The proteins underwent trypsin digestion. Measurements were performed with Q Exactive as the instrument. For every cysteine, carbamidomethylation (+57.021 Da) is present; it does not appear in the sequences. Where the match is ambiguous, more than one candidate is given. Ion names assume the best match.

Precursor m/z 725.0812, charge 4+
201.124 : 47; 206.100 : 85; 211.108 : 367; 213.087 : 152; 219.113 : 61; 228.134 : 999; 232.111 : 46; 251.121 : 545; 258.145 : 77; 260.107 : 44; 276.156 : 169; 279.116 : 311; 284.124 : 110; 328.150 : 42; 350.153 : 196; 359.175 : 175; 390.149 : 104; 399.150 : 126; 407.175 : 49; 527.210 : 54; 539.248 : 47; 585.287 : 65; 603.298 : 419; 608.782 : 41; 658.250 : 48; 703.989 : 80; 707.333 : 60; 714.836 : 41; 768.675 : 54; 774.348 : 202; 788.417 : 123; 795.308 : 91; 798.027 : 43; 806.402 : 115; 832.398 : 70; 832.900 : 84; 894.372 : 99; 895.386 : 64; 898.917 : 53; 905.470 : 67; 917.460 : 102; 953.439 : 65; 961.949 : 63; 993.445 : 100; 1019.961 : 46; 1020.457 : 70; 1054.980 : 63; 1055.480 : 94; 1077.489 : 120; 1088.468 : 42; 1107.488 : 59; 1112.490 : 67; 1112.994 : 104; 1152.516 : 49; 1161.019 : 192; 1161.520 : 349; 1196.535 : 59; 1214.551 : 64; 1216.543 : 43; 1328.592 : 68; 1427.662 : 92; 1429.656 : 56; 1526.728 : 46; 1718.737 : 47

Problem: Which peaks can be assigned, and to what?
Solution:
b2-17 211.11
int PD 213.09
int FA 219.11
b2 228.13
int QM-28 232.11
int MF-28 251.12
y2-18 258.15
int QM 260.11
y2 276.16
int MF 279.12
int APD 284.12
int PTE 328.15
int MFA 350.15
b3 359.18
int PDAD 399.15
int QMF 407.18
int PDADQ 527.21
y9^2 539.25
y5-18 585.29
y5 603.30
int PDADQM 658.25
y20^3 774.35
y7 788.42
b21^3 798.03
y14^2 832.40
y14^2 isotope 832.90
y8 917.46
y16-17^2 953.44
y16^2 961.95
y18^2 1054.98
y18^2 isotope 1055.48
y9 1077.49
y19^2 1112.49
y19^2 isotope 1112.99
y20-17^2 1152.52
y20^2 1161.02
y20^2 isotope 1161.52
b21^2 1196.54
y10 1214.55
y11 1328.59
y12 1427.66
y13 1526.73

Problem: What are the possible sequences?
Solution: VQMFAPDADQMHVVNHCEGKPTEEK (confidence 99%)